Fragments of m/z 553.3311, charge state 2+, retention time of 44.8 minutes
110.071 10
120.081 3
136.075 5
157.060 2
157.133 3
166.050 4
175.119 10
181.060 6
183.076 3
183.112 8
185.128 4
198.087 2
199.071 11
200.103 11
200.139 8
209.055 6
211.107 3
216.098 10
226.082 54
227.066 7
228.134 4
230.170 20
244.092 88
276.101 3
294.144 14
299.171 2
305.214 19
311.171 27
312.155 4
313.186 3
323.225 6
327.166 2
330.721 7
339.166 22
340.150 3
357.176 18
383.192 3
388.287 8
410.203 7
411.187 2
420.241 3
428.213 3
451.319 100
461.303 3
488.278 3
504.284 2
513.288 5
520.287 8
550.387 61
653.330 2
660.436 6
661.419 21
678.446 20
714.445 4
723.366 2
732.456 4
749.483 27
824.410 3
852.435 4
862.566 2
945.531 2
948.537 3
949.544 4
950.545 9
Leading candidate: ENIAQVK[TMTpro] (firm)
Formula: C42[13C]7H85N11[15N]2O15; Precursor mass error: +1.2 ppm; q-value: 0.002; From protein: Sushi domain containing 5 (Susd5, G3UW60); Protein positions: 254-260; Order taken from the database: E1-N2
Matched peaks:
- 451.319: y1
- 550.387: y2
- 678.446: y3
- 749.483: y4
- 862.566: y5
- 244.092: b2
- 357.176: b3
- 428.213: b4
- 660.436: y3-H2O
- 661.419: y3-NH3
- 732.456: y4-NH3
- 226.082: b2-H2O
- 227.066: b2-NH3
- 339.166: b3-H2O
- 340.150: b3-NH3
- 410.203: b4-H2O
- 411.187: b4-NH3
- 216.098: a2
- 157.133: int IA-CO
- 185.128: int IA
- 200.103: int AQ
- 200.139: int NI-CO
- 228.134: int NI
- 299.171: int NIA
- 313.186: int IAQ
- 305.214: whole tag

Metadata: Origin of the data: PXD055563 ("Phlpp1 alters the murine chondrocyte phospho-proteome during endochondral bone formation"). Species of origin: Mus musculus. Sample details: material: chondrocytes; extract: total protein (unenriched); fraction: 03. Protease: trypsin. Measured on Orbitrap Fusion Lumos.